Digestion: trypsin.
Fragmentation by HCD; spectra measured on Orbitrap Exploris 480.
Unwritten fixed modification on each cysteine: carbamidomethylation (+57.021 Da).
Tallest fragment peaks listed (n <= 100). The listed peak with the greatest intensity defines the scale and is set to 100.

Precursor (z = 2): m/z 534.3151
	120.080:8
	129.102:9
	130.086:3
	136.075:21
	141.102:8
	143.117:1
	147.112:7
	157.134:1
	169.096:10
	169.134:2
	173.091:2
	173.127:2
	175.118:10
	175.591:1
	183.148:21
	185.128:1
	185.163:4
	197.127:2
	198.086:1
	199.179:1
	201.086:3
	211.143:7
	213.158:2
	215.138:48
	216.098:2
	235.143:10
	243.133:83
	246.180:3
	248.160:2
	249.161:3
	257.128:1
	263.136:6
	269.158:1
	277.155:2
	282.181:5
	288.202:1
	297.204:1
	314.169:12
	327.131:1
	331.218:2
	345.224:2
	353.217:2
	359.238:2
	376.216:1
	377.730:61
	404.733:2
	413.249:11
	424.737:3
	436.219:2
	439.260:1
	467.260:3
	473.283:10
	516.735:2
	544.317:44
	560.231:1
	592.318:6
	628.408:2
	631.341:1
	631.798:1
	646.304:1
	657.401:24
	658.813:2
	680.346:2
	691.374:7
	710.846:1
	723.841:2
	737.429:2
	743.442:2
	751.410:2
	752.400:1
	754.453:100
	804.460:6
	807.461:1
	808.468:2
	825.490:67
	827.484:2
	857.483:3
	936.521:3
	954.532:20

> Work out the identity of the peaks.
141.102 = internal-AP-CO, 157.134 = internal-IA-CO, 169.096 = internal-AP, 173.091 = internal-EA-CO, 175.118 = y1, 183.148 = internal-PI-CO, 185.128 = internal-IA, 201.086 = internal-EA, 211.143 = internal-PI, 215.138 = a2, 243.133 = b2, 282.181 = internal-API, 288.202 = y2, 314.169 = b3, 353.217 = internal-APIA, 359.238 = y3, 377.730 = y7(2+), 404.733 = y8-NH3(2+), 413.249 = y8(2+), 467.260 = internal-PIANA, 473.283 = y4, 544.317 = y5, 657.401 = y6, 691.374 = b7-H2O, 737.429 = y7-NH3, 754.453 = y7, 808.468 = y8-NH3, 825.490 = y8, 936.521 = y9-H2O, 954.532 = y9

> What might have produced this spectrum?
IEAPIANALR (prob. 0.99)

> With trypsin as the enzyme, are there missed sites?
None present.

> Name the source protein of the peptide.
DNA-directed RNA polymerases I and III subunit RPAC1 (rpac-40, Q9UAY9), residues 75 to 84.

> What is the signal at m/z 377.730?
The ion at m/z 377.730 is y7(2+), corresponding to the last 7 residues (PIANALR), charge 2+.